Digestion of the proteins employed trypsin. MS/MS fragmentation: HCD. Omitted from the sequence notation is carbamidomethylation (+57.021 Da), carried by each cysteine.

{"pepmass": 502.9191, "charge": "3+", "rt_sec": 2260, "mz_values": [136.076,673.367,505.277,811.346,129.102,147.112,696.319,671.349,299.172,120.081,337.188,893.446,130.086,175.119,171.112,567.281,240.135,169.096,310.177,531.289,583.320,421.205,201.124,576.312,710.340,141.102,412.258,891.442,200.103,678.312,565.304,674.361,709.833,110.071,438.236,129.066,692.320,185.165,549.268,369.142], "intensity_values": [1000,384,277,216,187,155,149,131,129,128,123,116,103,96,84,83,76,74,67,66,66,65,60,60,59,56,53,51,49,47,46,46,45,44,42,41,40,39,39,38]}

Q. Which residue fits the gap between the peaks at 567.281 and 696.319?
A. It works out to 129.038, which fits glutamate (E) (residue mass 129.043).

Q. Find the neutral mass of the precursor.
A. Result 1505.735 Da; calc: (m/z − 1.00728) × 3.

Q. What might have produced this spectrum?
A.
1. QAVIGNLDEEQYK (confidence 99%)

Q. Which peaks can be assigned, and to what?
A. y1-H2O+ at 129.10 | y1-NH3+ at 130.09 | Y immonium at 136.08 | y1+ at 147.11 | AV internal at 171.11 | b2+ at 200.10 | b3+ at 299.17 | y2+ at 310.18 | b4+ at 412.26 | y3-NH3+ at 421.21 | y3+ at 438.24 | y4-H2O+ at 549.27 | b6-H2O+ at 565.30 | y4+ at 567.28 | b6+ at 583.32 | y5-H2O+ at 678.31 | y5+ at 696.32 | y6+ at 811.35

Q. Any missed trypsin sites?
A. Count: 0.

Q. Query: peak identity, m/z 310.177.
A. Ion y2+ is the peak at m/z 310.177: the last 2 residues (YK), charge 1+.